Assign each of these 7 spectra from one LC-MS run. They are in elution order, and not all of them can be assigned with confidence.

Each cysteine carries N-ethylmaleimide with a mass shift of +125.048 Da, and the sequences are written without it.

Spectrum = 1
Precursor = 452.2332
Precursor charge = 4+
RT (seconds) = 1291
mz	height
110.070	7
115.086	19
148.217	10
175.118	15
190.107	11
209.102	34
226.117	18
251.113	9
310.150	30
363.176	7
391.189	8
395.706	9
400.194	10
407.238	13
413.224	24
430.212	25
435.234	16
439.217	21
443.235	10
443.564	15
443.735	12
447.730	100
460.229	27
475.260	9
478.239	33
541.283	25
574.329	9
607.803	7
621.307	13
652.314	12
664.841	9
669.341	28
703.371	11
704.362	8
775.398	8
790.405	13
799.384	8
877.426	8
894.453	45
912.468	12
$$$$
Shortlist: {"AHTPAPH(+15.99)AIPQQQTHR": "65%", "AHTPAP(+15.99)HAIPQQQTHR": "10%"}
Neutral mass: 1804.904 Da
Assigned peaks, assuming the first: 447.730 -> y7^2+, 894.453 -> y7, 209.102 -> b2, 478.239 -> b5, 310.150 -> b3, 669.341 -> y5, 460.229 -> b5-H2O, 541.283 -> y4, 413.224 -> y3, 439.217 -> y7-NH3^2+, 226.117 -> int(PQ), 435.234 -> int(PH(+15.99)AI), 443.564 -> y11^3+, 175.118 -> y1, 790.405 -> y14-H2O^2+, 912.468 -> b9, 652.314 -> y5-NH3, 400.194 -> b8^2+, 251.113 -> int(PH(+15.99)), 664.841 -> y11^2+, 877.426 -> y7-NH3, 799.384 -> b8, 391.189 -> b8-H2O^2+, 110.070 -> imm. H, 607.803 -> y10-NH3^2+

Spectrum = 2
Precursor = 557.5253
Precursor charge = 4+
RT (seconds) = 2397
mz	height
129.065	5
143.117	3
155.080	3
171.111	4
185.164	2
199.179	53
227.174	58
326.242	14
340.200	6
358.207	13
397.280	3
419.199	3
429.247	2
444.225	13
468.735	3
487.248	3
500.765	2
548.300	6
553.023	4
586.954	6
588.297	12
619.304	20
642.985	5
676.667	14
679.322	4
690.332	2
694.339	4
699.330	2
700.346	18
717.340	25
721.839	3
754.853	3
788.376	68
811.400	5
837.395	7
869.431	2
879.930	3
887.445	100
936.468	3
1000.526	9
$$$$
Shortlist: not identified
Neutral mass: 2226.072 Da

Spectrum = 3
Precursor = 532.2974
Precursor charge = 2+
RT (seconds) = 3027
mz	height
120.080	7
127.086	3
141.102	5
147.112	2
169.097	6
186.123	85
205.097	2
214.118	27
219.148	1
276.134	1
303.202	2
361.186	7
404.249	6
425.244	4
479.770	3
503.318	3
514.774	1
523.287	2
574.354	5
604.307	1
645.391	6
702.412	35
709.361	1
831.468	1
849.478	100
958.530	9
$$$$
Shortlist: {"NVFGAAVTGVK isolated at M+1": "90%"}
Modified residues: none; Matched intensity: 90%; Neutral mass: 1062.580 Da (M+1 peak)
Assigned peaks: 849.478 -> y9, 186.123 -> a2, 702.412 -> y8, 214.118 -> b2, 361.186 -> b3, 120.080 -> imm. F, 404.249 -> y4, 645.391 -> y7, 574.354 -> y6, 425.244 -> y9^2+, 503.318 -> y5, 303.202 -> y3, 523.287 -> precursor-NH3^2+, 147.112 -> y1, 205.097 -> int(FG), 276.134 -> int(FGA), 831.468 -> y9-H2O

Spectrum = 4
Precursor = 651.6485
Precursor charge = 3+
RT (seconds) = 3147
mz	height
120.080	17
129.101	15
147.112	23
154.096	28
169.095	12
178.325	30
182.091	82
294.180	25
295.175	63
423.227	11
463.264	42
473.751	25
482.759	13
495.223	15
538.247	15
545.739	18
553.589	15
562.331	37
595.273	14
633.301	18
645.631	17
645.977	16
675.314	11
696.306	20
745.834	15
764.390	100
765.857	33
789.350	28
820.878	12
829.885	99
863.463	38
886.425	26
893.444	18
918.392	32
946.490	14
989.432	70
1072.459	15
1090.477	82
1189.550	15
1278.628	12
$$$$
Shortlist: not identified
Neutral mass: 1951.924 Da

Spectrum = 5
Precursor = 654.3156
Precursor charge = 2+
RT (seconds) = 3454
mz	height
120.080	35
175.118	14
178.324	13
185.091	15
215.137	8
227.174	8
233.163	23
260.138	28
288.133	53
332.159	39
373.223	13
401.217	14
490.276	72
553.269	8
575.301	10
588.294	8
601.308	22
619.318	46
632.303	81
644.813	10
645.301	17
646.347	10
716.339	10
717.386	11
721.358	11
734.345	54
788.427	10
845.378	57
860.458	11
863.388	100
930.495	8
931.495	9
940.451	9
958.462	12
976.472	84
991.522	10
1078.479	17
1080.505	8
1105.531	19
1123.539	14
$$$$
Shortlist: {"T(-18.01)TFIEDEPAFR": "45%", "TT(-18.01)FIEDEPAFR": "45%"}
Neutral mass: 1306.617 Da
Assigned peaks, assuming the first: 863.388 -> y7, 976.472 -> y8, 490.276 -> y4, 845.378 -> y7-H2O, 734.345 -> y6, 619.318 -> y5, 332.159 -> b3, 120.080 -> imm. F, 601.308 -> y5-H2O, 1105.531 -> y9-H2O, 185.091 -> b2, 175.118 -> y1, 1123.539 -> y9, 958.462 -> y8-H2O, 716.339 -> y6-H2O, 553.269 -> y9-H2O^2+

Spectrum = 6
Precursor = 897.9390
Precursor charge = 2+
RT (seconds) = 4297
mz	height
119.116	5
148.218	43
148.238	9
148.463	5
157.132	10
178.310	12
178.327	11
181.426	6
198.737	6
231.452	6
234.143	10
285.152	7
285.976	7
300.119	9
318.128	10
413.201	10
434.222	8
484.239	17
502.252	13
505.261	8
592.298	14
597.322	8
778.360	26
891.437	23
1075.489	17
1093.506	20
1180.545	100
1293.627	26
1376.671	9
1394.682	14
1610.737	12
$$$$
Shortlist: {"AISETISW(+15.99)LDASAEASK": "90%"}
Modified residues: oxidation on W8; Matched intensity: 74%; Neutral mass: 1793.863 Da
Assigned peaks: 1180.545 -> y11, 1293.627 -> y12, 778.360 -> y8, 891.437 -> y9, 1093.506 -> y10, 1075.489 -> y10-H2O, 484.239 -> b5-H2O, 592.298 -> y6, 1394.682 -> y13, 502.252 -> b5, 1610.737 -> y15, 234.143 -> y2, 318.128 -> int(SET), 157.132 -> a2, 1376.671 -> y13-H2O, 300.119 -> int(SET-H2O), 434.222 -> y4, 505.261 -> y5, 597.322 -> b6-H2O

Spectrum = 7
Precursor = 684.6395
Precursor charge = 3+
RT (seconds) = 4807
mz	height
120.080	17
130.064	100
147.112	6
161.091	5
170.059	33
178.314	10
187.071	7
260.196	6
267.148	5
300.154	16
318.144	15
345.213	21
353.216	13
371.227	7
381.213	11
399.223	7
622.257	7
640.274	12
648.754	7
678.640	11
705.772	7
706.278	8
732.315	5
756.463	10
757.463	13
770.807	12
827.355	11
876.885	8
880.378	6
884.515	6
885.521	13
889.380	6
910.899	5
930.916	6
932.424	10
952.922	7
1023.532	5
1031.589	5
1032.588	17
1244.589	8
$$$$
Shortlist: {"EGLVIGWPAQQANMDELK with an iron(III) ion in place of three protons (+52.911 Da); the site is not settled": "40%"}
Neutral mass: 2050.897 Da
Assigned peaks: 300.154 -> b3, 770.807 -> y13^2+, 678.640 -> precursor-H2O^3+, 381.213 -> b4-H2O, 827.355 -> y14^2+, 876.885 -> y15^2+, 399.223 -> b4, 371.227 -> y3-H2O, 187.071 -> b2, 952.922 -> y17-H2O^2+, 260.196 -> y2, 147.112 -> y1

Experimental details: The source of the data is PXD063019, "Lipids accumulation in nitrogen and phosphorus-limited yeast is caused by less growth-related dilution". Species listed for the study: Yarrowia lipolytica and Rhodotorula toruloides. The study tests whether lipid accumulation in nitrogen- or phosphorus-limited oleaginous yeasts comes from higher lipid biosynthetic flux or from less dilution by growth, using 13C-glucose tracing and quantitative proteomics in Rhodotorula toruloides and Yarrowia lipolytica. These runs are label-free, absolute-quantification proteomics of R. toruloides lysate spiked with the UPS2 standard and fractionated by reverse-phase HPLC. Recorded for this sample: strain: IFO0880; material: cells; method: label-free data-dependent acquisition, Orbitrap Fusion Lumos. enzyme=trypsin. Note that fragmentation was by HCD.